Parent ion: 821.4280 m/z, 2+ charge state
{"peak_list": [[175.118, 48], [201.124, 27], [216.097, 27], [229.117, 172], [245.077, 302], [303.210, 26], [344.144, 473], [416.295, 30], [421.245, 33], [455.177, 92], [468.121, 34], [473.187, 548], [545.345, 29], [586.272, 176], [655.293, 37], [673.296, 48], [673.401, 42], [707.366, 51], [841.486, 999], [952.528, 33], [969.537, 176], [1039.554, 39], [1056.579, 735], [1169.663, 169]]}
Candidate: [Formyl]-SLDEISQPAQELKR, 0.85
Mods: formylation on the N-terminus; Elemental formula: C69H116N20O26; Bond coverage: 11 of 13; Protein match: Collagen alpha-3(VI) chain (COL6A3, P12111); Location: 561-574; Taxon: Homo sapiens; Precursor neutral mass: 1640.841 Da
Peak annotations:
175.118 → y1
303.210 → y2
416.295 → y3
545.345 → y4
673.401 → y5
841.486 → y7
421.245 → y7^2
969.537 → y8
1056.579 → y9
1169.663 → y10
707.366 → y12^2
229.117 → b2
344.144 → b3
473.187 → b4
586.272 → b5
673.296 → b6
952.528 → y8-NH3
1039.554 → y9-NH3
455.177 → b4-H2O
655.293 → b6-H2O
201.124 → a2
216.097 → internal SQ
245.077 → internal DE

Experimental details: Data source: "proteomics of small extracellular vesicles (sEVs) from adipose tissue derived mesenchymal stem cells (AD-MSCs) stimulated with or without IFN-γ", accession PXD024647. organism=Homo sapiens. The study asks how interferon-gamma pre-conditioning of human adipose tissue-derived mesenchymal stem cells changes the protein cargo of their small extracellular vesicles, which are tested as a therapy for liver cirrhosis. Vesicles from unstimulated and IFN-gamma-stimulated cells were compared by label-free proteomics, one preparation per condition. Recorded for this sample: strain: adipose tissue-derived mesenchymal stem cells (passage 4); material: small extracellular vesicles from culture supernatant; treatment: none (control); medium: serum-free advanced DMEM with GlutaMAX; time: 48 h conditioning; extract: ultracentrifugation-enriched small extracellular vesicles, tryptic digest. The digesting enzyme was trypsin. Acquisition instrument: Q Exactive HF.